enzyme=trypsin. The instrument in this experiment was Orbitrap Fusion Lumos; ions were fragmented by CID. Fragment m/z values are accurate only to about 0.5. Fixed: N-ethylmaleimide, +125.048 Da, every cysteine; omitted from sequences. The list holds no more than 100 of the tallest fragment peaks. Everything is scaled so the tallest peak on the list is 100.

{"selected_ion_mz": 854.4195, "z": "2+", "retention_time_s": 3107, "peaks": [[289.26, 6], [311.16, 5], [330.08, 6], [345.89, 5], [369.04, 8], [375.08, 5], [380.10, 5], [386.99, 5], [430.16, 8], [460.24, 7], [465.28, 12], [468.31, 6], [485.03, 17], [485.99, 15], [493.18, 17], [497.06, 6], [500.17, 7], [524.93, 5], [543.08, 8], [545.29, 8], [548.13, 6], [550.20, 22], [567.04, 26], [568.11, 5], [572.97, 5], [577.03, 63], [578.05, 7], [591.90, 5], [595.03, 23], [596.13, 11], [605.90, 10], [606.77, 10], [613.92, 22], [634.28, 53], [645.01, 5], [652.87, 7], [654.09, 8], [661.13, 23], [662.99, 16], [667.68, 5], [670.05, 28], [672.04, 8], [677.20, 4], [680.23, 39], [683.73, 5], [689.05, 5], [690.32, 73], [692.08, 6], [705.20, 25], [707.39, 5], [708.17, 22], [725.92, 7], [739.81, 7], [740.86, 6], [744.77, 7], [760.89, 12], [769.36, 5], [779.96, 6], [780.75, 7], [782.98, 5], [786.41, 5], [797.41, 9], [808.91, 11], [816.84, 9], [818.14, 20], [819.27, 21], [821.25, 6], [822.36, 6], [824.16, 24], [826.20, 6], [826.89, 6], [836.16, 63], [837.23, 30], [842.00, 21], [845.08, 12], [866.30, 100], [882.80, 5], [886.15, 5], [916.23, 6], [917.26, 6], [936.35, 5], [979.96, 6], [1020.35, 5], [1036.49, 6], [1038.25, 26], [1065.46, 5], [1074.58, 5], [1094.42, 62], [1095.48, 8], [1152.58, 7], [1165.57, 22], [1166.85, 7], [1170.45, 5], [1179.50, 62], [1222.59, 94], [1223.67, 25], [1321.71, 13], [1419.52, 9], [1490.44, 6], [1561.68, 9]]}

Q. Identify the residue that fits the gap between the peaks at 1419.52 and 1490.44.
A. The step is 70.92; alanine (A) has residue mass 71.04 and matches it.

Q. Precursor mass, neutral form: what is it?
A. The m/z less the proton mass (1.00728), all multiplied by 2, is 1706.824 Da.

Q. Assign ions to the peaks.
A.
369.04: b4-H2O+
386.99: b4+
485.03: y5+
524.93: b6-H2O+
543.08: b6+
595.03: y7-H2O+
613.92: b7+
661.13: y14++
670.05: y8+
769.36: y9+
816.84: y17-H2O++
824.16: b8-H2O+
842.00: b8+
845.08: precursor-H2O++
866.30: y10+
1020.35: b10-H2O+
1038.25: b10+
1094.42: y11+
1095.48: y11+ isotope
1165.57: y12+
1222.59: y13+
1223.67: y13+ isotope
1321.71: y14+
1419.52: b15+
1490.44: b16+
1561.68: b17+

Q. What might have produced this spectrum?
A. GEAEVGACPVGGAPVAAK
Match confidence: 0.99
Other possibilities: -

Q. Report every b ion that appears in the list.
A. b4, b6, b7, b8, b10, b15, b16 and b17.